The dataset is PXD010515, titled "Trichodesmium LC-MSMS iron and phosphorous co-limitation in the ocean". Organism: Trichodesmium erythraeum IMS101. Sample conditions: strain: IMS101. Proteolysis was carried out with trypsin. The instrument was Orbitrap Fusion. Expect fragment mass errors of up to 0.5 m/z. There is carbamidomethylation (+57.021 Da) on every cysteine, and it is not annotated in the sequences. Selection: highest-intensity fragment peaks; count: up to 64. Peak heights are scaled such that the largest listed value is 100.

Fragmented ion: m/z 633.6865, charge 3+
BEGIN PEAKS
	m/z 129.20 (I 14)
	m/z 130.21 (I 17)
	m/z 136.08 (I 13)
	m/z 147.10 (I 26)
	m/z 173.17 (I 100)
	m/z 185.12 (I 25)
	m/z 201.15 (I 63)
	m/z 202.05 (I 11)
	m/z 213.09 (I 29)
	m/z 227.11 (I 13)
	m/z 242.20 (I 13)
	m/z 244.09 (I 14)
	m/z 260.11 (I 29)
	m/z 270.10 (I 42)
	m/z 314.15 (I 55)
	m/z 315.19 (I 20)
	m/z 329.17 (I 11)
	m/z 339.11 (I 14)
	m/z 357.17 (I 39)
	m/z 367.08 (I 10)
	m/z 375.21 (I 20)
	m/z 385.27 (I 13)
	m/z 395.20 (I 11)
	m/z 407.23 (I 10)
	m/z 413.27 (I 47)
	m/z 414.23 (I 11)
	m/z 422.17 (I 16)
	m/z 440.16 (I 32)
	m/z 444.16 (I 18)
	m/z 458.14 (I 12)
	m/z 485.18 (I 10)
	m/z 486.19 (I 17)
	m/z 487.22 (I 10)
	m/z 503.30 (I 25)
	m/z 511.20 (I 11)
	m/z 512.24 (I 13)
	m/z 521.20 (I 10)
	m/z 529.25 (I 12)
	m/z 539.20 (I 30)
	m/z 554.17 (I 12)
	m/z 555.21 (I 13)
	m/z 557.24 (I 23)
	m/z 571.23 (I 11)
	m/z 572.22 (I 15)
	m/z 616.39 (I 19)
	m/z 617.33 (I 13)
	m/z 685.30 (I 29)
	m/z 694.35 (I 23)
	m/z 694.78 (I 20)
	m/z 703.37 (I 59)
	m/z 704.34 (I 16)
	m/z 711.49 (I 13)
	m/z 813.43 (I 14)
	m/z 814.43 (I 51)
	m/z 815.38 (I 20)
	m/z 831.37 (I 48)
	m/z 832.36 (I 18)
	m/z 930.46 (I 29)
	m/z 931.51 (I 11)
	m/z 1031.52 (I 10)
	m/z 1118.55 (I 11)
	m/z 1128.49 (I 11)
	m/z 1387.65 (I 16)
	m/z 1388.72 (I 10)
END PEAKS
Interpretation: SILVVPGDSTVQSIQDLK - 99%
Precursor error: +0.8 ppm
Source protein: Phosphonate ABC transporter, periplasmic phosphonate-binding protein (Tery_4993, Q10V17)
Organism: Trichodesmium erythraeum
Observed mass: 1898.038 Da
Order not fixed by the main ion series: S1-I2, P6-D8
Marked peaks:
  147.10 y1
  260.11 y2
  375.21 y3
  503.30 y4
  616.39 y5
  703.37 y6
  831.37 y7
  930.46 y8
  1031.52 y9
  1118.55 y10
  1387.65 y13
  694.35 y13 2+
  201.15 b2
  314.15 b3
  413.27 b4
  512.24 b5
  242.20 y2-H2O
  357.17 y3-H2O
  486.19 y4-NH3
  813.43 y7-H2O
  814.43 y7-NH3
  395.20 b4-H2O
  173.17 a2
  385.27 a4
  485.18 b10 2+ or y4-H2O
  685.30 y13-H2O 2+ or y6-H2O
  414.23 b4 13C
  704.34 y6 13C
  815.38 y7-NH3 13C
  832.36 y7 13C
  931.51 y8 13C
  1388.72 y13 13C